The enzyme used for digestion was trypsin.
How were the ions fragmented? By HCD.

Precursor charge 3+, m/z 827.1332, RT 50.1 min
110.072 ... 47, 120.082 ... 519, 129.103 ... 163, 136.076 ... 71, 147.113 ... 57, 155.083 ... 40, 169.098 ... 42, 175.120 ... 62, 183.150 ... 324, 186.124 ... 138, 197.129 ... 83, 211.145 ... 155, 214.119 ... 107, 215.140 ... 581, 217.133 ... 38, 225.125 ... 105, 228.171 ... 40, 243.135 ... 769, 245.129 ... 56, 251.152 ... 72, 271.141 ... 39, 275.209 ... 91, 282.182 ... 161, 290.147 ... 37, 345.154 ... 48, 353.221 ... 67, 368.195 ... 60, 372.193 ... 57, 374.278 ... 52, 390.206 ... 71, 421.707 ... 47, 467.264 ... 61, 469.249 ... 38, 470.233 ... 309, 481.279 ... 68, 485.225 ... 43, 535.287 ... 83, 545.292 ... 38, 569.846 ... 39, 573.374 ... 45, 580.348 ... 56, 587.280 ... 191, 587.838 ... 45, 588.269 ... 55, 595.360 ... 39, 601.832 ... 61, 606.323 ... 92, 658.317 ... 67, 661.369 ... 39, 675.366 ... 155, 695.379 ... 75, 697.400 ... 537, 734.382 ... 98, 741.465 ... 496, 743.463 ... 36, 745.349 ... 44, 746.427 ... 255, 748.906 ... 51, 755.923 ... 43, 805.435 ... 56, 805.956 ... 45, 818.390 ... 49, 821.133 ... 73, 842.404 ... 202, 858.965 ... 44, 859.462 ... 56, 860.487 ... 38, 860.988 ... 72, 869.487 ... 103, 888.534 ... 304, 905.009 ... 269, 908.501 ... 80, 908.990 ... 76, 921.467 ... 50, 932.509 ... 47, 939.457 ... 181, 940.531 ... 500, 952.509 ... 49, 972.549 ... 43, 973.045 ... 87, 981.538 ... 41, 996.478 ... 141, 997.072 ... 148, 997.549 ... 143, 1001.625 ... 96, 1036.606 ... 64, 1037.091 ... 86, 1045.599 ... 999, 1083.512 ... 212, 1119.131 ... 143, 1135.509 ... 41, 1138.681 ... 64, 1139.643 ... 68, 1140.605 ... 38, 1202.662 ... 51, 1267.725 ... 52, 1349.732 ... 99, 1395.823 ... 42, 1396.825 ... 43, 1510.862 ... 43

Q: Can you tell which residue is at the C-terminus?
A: Lysine, K.

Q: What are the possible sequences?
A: ELFPIAAQVDKEHLFPAAQVKK
Estimated probability: 99%

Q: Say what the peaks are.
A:
| m/z | ion |
|---|---|
| 110.072 | imm(H) |
| 120.082 | imm(F) |
| 129.103 | y1-H2O |
| 147.113 | y1 |
| 169.098 | int PA |
| 183.150 | int PI-CO |
| 211.145 | int PI |
| 215.140 | a2 |
| 217.133 | int FP-CO |
| 225.125 | b2-H2O |
| 228.171 | int VK |
| 243.135 | b2 |
| 245.129 | int FP |
| 251.152 | int HL |
| 271.141 | int AAQ |
| 275.209 | y2 |
| 282.182 | int PIA |
| 353.221 | int PIAA |
| 368.195 | int PAAQ |
| 372.193 | b3-H2O |
| 374.278 | y3 |
| 390.206 | b3 |
| 467.264 | int PAAQV |
| 469.249 | b4-H2O |
| 481.279 | int PIAAQ |
| 569.846 | y10(2+) |
| 573.374 | y5 |
| 580.348 | int PIAAQV |
| 595.360 | int PAAQVK |
| 697.400 | y19(3+) |
| 741.465 | y7 |
| 746.427 | y20(3+) |
| 755.923 | y13(2+) |
| 821.133 | precursor-H2O(3+) |
| 860.487 | y15-H2O(2+) |
| 860.988 | y15-NH3(2+) |
| 869.487 | y15(2+) |
| 888.534 | y8 |
| 905.009 | y16(2+) |
| 940.531 | y17(2+) |
| 952.509 | b9-NH3 |
| 997.072 | y18(2+) |
| 1001.625 | y9 |
| 1036.606 | y19-H2O(2+) |
| 1037.091 | y19-NH3(2+) |
| 1045.599 | y19(2+) |
| 1119.131 | y20(2+) |
| 1138.681 | y10 |
| 1267.725 | y11 |
| 1395.823 | y12 |
| 1396.825 | y12 iso1 |
| 1510.862 | y13 |